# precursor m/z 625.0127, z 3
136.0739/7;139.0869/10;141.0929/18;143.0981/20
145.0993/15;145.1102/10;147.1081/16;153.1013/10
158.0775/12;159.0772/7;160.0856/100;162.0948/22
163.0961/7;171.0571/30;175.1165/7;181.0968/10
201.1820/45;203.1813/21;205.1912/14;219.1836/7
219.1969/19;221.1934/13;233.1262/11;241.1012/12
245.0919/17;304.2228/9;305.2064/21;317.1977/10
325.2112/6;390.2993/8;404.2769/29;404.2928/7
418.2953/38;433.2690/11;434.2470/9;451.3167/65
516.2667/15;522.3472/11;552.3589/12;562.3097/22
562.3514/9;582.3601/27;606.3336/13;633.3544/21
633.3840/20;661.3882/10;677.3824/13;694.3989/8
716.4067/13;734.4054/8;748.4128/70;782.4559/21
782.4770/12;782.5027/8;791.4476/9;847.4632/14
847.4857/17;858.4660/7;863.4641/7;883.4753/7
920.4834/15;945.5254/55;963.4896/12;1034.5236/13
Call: [+304.2054]-VTGADVPM[+15.9949]PYAK[+304.2054]
How sure: 99%
PTMs: an iTRAQ 8-plex tag on the N-terminus, oxidation on M8 and an iTRAQ 8-plex tag on K12
Calculated monoisotopic mass: 1872.0276 Da
Precursor mass error: -6.1 ppm
Backbone bonds with an ion: 8 of 11
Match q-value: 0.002
From protein: Pyruvate dehydrogenase E1 component subunit beta, mitochondrial (Pdhb, Q9D051)
Residues: 325-336
Stretches of unproven order: T2-G3, P7-M8, P9-Y10
Interpreted peaks: y1 at 451.3167, y2 at 522.3472, y4 at 782.4770, b1 at 404.2769, b3 at 562.3514, b4 at 633.3840, b5 at 748.4128, b6 at 847.4857, immonium Y at 136.0739

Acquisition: organism=Mus musculus. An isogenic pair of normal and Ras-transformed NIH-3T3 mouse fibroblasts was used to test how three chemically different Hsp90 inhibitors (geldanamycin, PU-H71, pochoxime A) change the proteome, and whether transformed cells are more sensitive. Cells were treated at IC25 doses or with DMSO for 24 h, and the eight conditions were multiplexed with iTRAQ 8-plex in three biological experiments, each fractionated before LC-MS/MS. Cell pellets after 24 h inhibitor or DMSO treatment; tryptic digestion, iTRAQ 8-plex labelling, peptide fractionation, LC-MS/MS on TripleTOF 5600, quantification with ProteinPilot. Recorded for this sample: material: cultured fibroblast cells; time: 24 h treatment; medium: DMEM with 10% fetal bovine serum; mixed in run: normal NIH-3T3 and Ras-transformed NIH-3T3 cells treated with vehicle (DMSO), geldanamycin, PU-H71 or pochoxime A. Protease used: trypsin. Analysis was carried out on TripleTOF 5600.